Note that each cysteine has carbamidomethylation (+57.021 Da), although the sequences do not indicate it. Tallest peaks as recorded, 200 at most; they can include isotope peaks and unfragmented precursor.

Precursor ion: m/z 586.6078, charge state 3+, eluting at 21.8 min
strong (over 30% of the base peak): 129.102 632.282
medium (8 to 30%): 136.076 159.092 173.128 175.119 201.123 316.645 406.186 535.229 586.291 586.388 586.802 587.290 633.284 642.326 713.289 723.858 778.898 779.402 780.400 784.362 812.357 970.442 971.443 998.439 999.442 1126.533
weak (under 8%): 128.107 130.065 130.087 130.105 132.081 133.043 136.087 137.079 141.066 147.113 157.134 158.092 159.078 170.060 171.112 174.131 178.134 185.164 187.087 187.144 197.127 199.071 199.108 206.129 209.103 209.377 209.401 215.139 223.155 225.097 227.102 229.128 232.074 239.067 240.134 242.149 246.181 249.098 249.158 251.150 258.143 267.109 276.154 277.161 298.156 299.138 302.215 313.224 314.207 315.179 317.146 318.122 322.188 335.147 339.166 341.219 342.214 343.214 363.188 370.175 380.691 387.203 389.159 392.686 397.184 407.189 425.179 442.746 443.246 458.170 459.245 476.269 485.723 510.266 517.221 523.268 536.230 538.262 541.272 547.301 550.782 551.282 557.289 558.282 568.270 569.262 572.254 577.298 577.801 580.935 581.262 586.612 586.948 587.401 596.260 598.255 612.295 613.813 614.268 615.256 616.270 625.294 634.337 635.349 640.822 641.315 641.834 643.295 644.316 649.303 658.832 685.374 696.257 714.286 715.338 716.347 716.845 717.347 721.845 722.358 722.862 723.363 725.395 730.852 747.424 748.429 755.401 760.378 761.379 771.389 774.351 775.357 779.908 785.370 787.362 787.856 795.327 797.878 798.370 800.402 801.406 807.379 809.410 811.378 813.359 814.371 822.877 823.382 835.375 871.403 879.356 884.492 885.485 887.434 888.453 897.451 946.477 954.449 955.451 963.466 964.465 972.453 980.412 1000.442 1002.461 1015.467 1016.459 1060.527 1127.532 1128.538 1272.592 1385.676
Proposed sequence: YYDRDVWKPEACR
Confidence: high, 99%
Also possible: nothing close
Modifications: only the fixed ones
Molecular formula: C78H112N22O23S
Precursor error: +1.4 ppm
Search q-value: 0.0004
Precursor neutral mass: 1756.802 Da
Order not shown by the fragments: none
Ion assignments:
ion	m/z
y1	175.119
y2	335.147
y3	406.186
y4	535.229
y5	632.282
y5++	316.645
y6	760.378
y6++	380.691
y8++	523.268
y10++	658.832
y11++	716.347
y12++	797.878
b4	598.255
b5	713.289
b6	812.357
b7	998.439
b8	1126.533
b9++	612.295
y1-NH3	158.092
y2-NH3	318.122
y3-NH3	389.159
y4-H2O	517.221
y5-H2O	614.268
y5-NH3	615.256
b5-NH3	696.257
b6-NH3	795.327
a2	299.138
a6	784.362
a7	970.442
prec-NH3+++	580.935
internal PE-CO	199.108
internal PE	227.102
internal AC	232.074
internal WK	315.179
internal PEAC	458.170
C(cam) immonium	133.043
Y immonium	136.076
W immonium	159.092
Y immonium isotope	137.079
y5++ isotope	317.146
y3 isotope	407.189
y4 isotope	536.230
y5 isotope	633.284
y11++ isotope	716.845
y11++ 2nd isotope	717.347
y6 isotope	761.379
a6 isotope	785.370
b6 isotope	813.359
a7 isotope	971.443
a7 2nd isotope	972.453
b7 isotope	999.442
b7 2nd isotope	1000.442
b8 isotope	1127.532
b8 2nd isotope	1128.538

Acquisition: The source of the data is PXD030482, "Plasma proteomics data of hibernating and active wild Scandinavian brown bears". Sample organism: Ursus arctos arctos. Conditions of this sample: material: blood plasma (EDTA); extract: 50K MWCO filter permeate. The digestion used trypsin. The instrument in this experiment was Q Exactive HF; ions were fragmented by HCD.